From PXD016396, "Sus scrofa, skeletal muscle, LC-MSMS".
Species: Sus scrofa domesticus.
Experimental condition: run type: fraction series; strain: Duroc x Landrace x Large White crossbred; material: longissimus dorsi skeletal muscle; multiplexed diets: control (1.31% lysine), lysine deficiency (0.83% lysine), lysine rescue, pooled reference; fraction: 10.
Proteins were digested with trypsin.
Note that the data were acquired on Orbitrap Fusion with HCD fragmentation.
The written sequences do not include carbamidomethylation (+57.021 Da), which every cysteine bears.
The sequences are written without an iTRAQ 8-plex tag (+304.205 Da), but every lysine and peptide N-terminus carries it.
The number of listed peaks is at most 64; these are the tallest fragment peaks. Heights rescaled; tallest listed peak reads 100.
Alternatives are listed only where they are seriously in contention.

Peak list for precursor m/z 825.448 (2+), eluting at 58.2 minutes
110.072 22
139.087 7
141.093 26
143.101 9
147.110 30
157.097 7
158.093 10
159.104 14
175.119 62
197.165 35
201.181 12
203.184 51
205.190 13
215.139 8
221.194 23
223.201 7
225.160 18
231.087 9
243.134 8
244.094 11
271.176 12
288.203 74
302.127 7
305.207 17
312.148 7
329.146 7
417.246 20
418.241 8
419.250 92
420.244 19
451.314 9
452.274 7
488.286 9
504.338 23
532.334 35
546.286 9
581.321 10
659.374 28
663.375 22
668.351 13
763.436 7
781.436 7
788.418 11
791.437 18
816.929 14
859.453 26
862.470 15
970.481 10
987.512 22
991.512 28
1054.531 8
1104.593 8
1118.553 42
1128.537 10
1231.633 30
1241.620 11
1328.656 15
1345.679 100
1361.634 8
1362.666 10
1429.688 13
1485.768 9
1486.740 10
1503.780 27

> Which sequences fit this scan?
NLMQAEIEELR
Confidence: high

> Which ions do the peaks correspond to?
y1+ (175.119), y2+ (288.203), y3+ (417.246), y4+ (546.286), y5+ (659.374), y6+ (788.418), y7+ (859.453), y8+ (987.512), y9+ (1118.553), y10+ (1231.633), b1+ (419.250), b2+ (532.334), b3+ (663.375), b4+ (791.437), b5+ (862.470), b6+ (991.512), b7+ (1104.593), b9+ (1362.666), y1-NH3+ (158.093), y2-NH3+ (271.176), y8-NH3+ (970.481), b9-NH3+ (1345.679), a2+ (504.338), precursor-NH3++ (816.929), int(EI-CO) (215.139), int(EI) (243.134), int(QAE) (329.146)